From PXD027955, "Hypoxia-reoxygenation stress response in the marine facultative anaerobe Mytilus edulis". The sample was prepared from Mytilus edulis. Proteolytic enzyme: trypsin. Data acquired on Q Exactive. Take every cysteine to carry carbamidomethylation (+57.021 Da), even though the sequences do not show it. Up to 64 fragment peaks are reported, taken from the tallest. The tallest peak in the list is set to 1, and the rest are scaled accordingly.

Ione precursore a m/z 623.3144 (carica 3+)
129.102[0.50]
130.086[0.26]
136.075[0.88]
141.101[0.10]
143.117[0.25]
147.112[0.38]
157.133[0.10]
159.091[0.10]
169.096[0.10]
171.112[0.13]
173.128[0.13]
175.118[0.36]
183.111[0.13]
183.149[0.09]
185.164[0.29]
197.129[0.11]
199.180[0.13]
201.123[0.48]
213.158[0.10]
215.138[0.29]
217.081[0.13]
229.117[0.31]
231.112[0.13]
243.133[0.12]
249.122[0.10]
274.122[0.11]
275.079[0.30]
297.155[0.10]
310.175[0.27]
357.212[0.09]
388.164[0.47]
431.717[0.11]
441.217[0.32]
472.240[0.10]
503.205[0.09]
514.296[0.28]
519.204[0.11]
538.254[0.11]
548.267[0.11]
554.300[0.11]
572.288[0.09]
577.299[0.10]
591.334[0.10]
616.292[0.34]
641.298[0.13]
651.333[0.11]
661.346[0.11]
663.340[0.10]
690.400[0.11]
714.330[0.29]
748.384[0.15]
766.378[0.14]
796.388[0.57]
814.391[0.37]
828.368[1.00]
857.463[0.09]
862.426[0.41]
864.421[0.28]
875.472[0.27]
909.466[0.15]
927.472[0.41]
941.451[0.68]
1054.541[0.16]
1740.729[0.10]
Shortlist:
#1 IDKDGSPTLLNCLMYK (near certain)
Modifications: only the fixed ones; Elemental formula: C81H134N20O26S2; Theoretical neutral mass: 1866.9220 Da; Explained intensity: 62%; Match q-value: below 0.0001; Protein: Dolichyl-diphosphooligosaccharide--protein glycosyltransferase subunit STT3A (MEDL_68495, A0A8S3VH14); Protein positions: 1024-1039; Neutral mass: 1866.921 Da
Peak identities:
mz,ion
828.368,y6
136.075,immonium Y
941.451,y7
796.388,b8-H2O
129.102,y1-H2O
201.123,a2
388.164,int(LNC)
927.472,b9
147.112,y1
814.391,b8
616.292,b6
441.217,y3
229.117,b2
275.079,int(NC)
215.138,int(TL)
714.330,y5
310.175,y2
130.086,y1-NH3
1054.541,y8
909.466,b9-H2O
554.300,y4
274.122,int(CL)
519.204,int(NCLM)
197.129,int(TL-H2O)
472.240,b4
357.212,b3